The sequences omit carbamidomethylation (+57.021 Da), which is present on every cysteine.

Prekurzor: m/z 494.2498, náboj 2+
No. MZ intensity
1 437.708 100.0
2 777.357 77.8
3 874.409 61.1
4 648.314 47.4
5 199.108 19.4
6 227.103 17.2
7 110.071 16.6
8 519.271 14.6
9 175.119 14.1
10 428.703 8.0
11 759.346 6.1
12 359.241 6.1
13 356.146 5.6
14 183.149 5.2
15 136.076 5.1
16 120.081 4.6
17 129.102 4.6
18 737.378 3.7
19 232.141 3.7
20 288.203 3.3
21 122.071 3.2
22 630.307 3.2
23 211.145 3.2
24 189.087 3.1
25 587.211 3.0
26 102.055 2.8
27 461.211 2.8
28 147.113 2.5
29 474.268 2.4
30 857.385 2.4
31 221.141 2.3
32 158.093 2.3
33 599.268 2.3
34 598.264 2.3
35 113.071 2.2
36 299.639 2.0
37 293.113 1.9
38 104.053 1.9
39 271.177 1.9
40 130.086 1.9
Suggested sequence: IPEECALR
Match confidence: low, 50%
Could also be: LPEECALR (low, 50%)
The sequence fits with Ile and with Leu.
Precursor neutral mass: 986.485 Da
Assigned peaks (top candidate):
102.055 imm E
158.093 y1-NH3
175.119 y1
183.149 a2
199.108 int. PE-CO
211.145 b2
227.103 int. PE
271.177 y2-NH3
288.203 y2
356.146 int. PEE
359.241 y3
428.703 y7-H2O++
437.708 y7++
519.271 y4
587.211 int. PEECA
630.307 y5-H2O
648.314 y5
759.346 y6-H2O
777.357 y6
857.385 y7-NH3
874.409 y7

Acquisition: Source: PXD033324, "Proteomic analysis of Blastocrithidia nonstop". Sample details: organism: Blastocrithidia nonstop; strain: p57; material: cells; extract: tryptic peptides (FASP). Digestion protease: trypsin. The instrument was LTQ Orbitrap Elite, and the fragmentation method was HCD.